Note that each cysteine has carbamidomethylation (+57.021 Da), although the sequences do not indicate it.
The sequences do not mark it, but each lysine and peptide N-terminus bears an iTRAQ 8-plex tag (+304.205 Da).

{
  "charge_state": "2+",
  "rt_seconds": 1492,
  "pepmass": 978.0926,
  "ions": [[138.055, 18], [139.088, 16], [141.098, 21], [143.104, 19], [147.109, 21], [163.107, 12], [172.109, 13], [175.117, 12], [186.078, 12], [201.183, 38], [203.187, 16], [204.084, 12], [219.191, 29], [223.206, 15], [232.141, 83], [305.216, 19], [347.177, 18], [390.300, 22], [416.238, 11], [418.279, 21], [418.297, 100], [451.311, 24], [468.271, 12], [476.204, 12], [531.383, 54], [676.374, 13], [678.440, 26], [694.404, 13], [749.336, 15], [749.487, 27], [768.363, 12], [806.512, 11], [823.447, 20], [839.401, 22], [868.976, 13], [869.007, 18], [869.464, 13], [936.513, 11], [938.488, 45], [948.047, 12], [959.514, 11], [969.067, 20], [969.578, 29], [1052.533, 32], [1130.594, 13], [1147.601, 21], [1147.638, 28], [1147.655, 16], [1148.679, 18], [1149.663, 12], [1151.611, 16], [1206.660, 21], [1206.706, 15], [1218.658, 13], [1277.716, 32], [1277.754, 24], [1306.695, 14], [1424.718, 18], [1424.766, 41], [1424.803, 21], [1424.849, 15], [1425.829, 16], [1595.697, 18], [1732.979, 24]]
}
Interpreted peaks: 175.117 (y1 +R), 232.141 (y2 +G), 476.204 (y4 +ED), 1149.663 (y7 +KQL), 1206.660 (y8 +G), 1277.716 (y9 +A), 1424.766 (y10 +F), 418.297 (b1 +L), 531.383 (b2 +I), 678.440 (b3 +F), 749.487 (b4 +A), 806.512 (b5 +G), 390.300 (a1), 969.067 (parent-H2O++), 969.578 (parent-NH3++)
Candidates, best first: {"LIFAGKQLEDGR": "99%"}
Modified residues: only the fixed ones
Chemical formula: C74[13C]14H147N23[15N]2O24
Calculated monoisotopic mass: 1954.1461 Da
Share of listed intensity explained: 36%
Backbone bonds with an ion: 8 of 11
Neutral mass: 1954.171 Da

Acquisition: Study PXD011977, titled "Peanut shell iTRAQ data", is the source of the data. organism=Arachis hypogaea. Experimental condition: run type: fraction series; material: shell; extract: high-pH reversed-phase peptide fraction; itraq channels: mixed treatment conditions. The peptides result from digestion with trypsin. Data acquired on TripleTOF 5600.